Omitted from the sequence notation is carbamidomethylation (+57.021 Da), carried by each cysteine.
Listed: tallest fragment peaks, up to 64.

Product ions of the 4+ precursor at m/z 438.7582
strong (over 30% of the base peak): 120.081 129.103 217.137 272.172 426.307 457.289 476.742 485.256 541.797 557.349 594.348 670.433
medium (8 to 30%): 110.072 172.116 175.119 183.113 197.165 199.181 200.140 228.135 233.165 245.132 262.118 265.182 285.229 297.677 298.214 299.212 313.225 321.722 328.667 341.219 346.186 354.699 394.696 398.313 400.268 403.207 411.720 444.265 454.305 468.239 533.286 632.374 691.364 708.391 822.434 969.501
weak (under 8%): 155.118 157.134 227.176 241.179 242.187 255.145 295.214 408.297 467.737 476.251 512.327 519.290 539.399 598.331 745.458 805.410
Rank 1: MIKAILIFNNHGKPR (0.99)
Modifications: none
Elemental formula: C80H134N24O18S
Theoretical neutral mass: 1751.0029 Da
Explained intensity: 75%
Backbone bonds with an ion: 12 of 14
Protein: AP-3 complex subunit sigma-1 (AP3S1, Q92572)
Location: 1-15
Protein's organism: Homo sapiens
Precursor neutral mass: 1751.004 Da
Order taken from the database: M1-I2, K3-A4
Explained peaks: 175.12 [y1] | 272.17 [y2] | 400.27 [y3] | 457.29 [y4] | 594.35 [y5] | 297.68 [y5^2] | 708.39 [y6] | 354.70 [y6^2] | 822.43 [y7] | 411.72 [y7^2] | 969.50 [y8] | 485.26 [y8^2] | 541.80 [y9^2] | 245.13 [b2] | 444.27 [b4] | 557.35 [b5] | 670.43 [b6] | 255.15 [y2-NH3] | 691.36 [y6-NH3] | 346.19 [y6-NH3^2] | 805.41 [y7-NH3] | 403.21 [y7-NH3^2] | 476.74 [y8-NH3^2] | 533.29 [y9-NH3^2] | 217.14 [a2] | 199.18 [internal IL-CO] | 200.14 [internal KA] | 227.18 [internal IL] | 242.19 [internal IK] | 262.12 [internal FN] | 298.21 [internal AIL] | 313.23 [internal IKA] | 426.31 [internal IKAI] | 110.07 [immonium H] | 120.08 [immonium F]

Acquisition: Species: Homo sapiens. The proteins had been digested by trypsin. Fragmented by HCD.